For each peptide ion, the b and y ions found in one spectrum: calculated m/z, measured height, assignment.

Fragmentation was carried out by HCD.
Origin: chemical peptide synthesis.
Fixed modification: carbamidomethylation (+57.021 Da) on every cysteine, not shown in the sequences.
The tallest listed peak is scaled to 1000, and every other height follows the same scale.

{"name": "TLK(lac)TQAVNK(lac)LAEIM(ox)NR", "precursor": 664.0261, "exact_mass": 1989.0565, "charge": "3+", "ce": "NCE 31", "ms2": [[175.119, 491, "y1"], [208.131, 13, "b3++"], [215.139, 256, "b2"], [289.162, 150, "y2"], [375.184, 123, "y6++"], [415.255, 175, "b3"], [431.726, 18, "y7++"], [436.197, 144, "y3"], [516.303, 50, "b4"], [531.784, 15, "y8++"], [549.281, 267, "y4"], [564.817, 321, "b9++"], [588.806, 11, "y9++"], [621.359, 120, "b10++"], [638.340, 62, "y10++"], [644.361, 68, "b5"], [678.324, 337, "y5"], [715.398, 144, "b6"], [721.398, 11, "b12++"], [749.361, 1000, "y6"], [814.467, 63, "b7"], [851.458, 59, "b14++"], [862.445, 459, "y7"], [888.470, 98, "y14++"], [928.510, 48, "b8"], [1062.561, 16, "y8"], [1128.626, 94, "b9"], [1176.604, 74, "y9"], [1346.710, 27, "y11"]]}

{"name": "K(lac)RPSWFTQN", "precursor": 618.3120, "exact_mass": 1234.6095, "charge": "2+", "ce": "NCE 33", "ms2": [[133.061, 235, "y1"], [261.119, 195, "y2"], [357.224, 388, "b2"], [362.167, 91, "y3"], [364.198, 56, "b5++"], [437.732, 72, "b6++"], [488.256, 175, "b7++"], [541.309, 179, "b4"], [727.389, 863, "b5"], [874.457, 1000, "b6"], [975.505, 500, "b7"], [1103.563, 212, "b8"]]}

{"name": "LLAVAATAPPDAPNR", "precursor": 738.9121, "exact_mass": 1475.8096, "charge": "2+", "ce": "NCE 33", "ms2": [[175.119, 748, "y1"], [227.175, 309, "b2"], [298.213, 512, "b3"], [457.252, 467, "y4"], [572.279, 364, "y5"], [766.384, 1000, "y7"], [837.421, 306, "y8"], [938.469, 312, "y9"], [1009.506, 259, "y10"], [1080.543, 377, "y11"]]}

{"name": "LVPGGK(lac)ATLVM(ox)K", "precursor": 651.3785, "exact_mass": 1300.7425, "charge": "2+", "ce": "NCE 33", "ms2": [[147.113, 65, "y1"], [213.160, 67, "b2"], [294.148, 162, "y2"], [310.213, 3, "b3"], [367.234, 3, "b4"], [393.217, 52, "y3"], [398.732, 18, "b8++"], [496.776, 5, "y9++"], [504.808, 13, "b10++"], [506.301, 30, "y4"], [545.302, 1000, "y10++"], [594.836, 6, "y11++"], [607.348, 55, "y5"], [624.372, 5, "b6"], [678.385, 85, "y6"], [796.456, 132, "b8"], [878.502, 14, "y7"], [935.523, 55, "y8"], [992.544, 131, "y9"], [1089.597, 194, "y10"]]}

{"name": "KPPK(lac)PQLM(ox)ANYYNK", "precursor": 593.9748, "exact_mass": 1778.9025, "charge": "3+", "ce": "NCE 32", "ms2": [[147.113, 1000, "y1"], [226.155, 114, "b2"], [261.156, 140, "y2"], [310.692, 81, "b5++"], [351.166, 32, "y5++"], [374.721, 71, "b6++"], [424.219, 174, "y3"], [431.263, 153, "b7++"], [460.203, 10, "y7++"], [504.781, 26, "b8++"], [516.745, 82, "y8++"], [523.324, 322, "b4"], [587.282, 156, "y4"], [620.377, 79, "b5"], [629.300, 147, "y10++"], [701.325, 196, "y5"], [729.358, 5, "y11++"], [748.435, 128, "b6"], [772.362, 370, "y6"], [826.411, 163, "y13++"], [861.519, 61, "b7"], [919.398, 195, "y7"], [1008.555, 17, "b8"], [1032.482, 83, "y8"], [1257.593, 8, "y10"], [1356.698, 11, "b11"]]}

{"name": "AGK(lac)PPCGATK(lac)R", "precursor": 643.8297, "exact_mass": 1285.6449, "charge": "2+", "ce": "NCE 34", "ms2": [[129.066, 52, "b2"], [175.119, 404, "y1"], [329.182, 1000, "b3"], [426.235, 54, "b4"], [476.283, 40, "y3"], [604.341, 203, "y5"], [608.311, 59, "y10++"], [811.377, 78, "b8"]]}

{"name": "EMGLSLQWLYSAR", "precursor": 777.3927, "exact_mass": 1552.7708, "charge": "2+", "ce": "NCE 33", "ms2": [[175.119, 335, "y1"], [246.156, 75, "y2"], [261.090, 83, "b2"], [318.112, 253, "b3"], [333.188, 270, "y3"], [496.251, 403, "y4"], [518.228, 37, "b5"], [609.336, 394, "y5"], [647.351, 41, "y11++"], [795.415, 722, "y6"], [923.473, 651, "y7"], [1036.557, 405, "y8"], [1123.589, 1000, "y9"], [1236.674, 87, "y10"], [1293.695, 537, "y11"]]}

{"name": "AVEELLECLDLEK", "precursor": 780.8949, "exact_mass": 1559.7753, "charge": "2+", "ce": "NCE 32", "ms2": [[147.113, 462, "y1"], [171.113, 1000, "b2"], [300.155, 493, "b3"], [389.239, 457, "y3"], [429.198, 746, "b4"], [504.266, 438, "y4"], [510.258, 43, "y8++"], [542.282, 247, "b5"], [617.350, 226, "y5"], [777.381, 269, "y6"], [784.409, 65, "b7"], [906.424, 624, "y7"], [1019.508, 723, "y8"], [1057.523, 262, "b9"], [1132.592, 163, "y9"], [1261.634, 324, "y10"], [1390.677, 98, "y11"]]}

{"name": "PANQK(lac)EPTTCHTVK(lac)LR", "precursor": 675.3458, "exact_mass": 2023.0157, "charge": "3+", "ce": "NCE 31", "ms2": [[169.097, 826, "b2"], [175.119, 1000, "y1"], [283.140, 347, "b3"], [288.203, 238, "y2"], [306.161, 73, "b5++"], [411.199, 520, "b4"], [413.251, 542, "y6++"], [488.319, 389, "y3"], [520.256, 107, "b9++"], [587.388, 191, "y4"], [611.315, 144, "b5"], [642.840, 49, "y10++"], [688.435, 793, "y5"], [740.357, 375, "b6"], [768.859, 375, "b13++"], [825.494, 259, "y6"], [928.470, 101, "y14++"], [963.989, 50, "y15++"]]}

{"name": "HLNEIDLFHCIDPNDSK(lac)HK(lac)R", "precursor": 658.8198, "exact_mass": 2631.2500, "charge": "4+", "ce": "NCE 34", "ms2": [[175.119, 1000, "y1"], [251.150, 607, "b2"], [256.651, 107, "y3++"], [356.709, 38, "y4++"], [375.235, 196, "y2"], [400.225, 187, "y5++"], [457.738, 49, "y6++"], [494.236, 166, "b4"], [512.294, 438, "y3"], [563.286, 507, "y8++"], [607.320, 48, "b5"], [620.799, 56, "y9++"], [712.410, 116, "y4"], [722.347, 260, "b6"], [799.442, 306, "y5"], [835.431, 149, "b7"], [982.499, 148, "b8"], [1028.512, 94, "y7"], [1070.018, 101, "y16++"], [1125.565, 339, "y8"], [1240.592, 100, "y9"]]}

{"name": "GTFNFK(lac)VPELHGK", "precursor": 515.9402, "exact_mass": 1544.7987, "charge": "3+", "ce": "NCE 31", "ms2": [[147.113, 31, "y1"], [159.076, 204, "b2"], [204.134, 81, "y2"], [227.642, 5, "y4++"], [340.690, 322, "y6++"], [341.193, 245, "y3"], [384.190, 20, "b6++"], [390.224, 20, "y7++"], [420.188, 18, "b4"], [454.277, 136, "y4"], [490.282, 16, "y8++"], [563.816, 79, "y9++"], [567.256, 72, "b5"], [583.320, 66, "y5"], [620.838, 46, "y10++"], [680.373, 1000, "y6"], [694.372, 21, "y11++"], [700.354, 1, "b12++"], [767.372, 30, "b6"], [779.441, 212, "y7"], [866.441, 9, "b7"], [963.493, 1, "b8"], [979.557, 72, "y8"], [1092.536, 1, "b9"], [1126.625, 36, "y9"], [1205.620, 1, "b10"], [1240.668, 2, "y10"]]}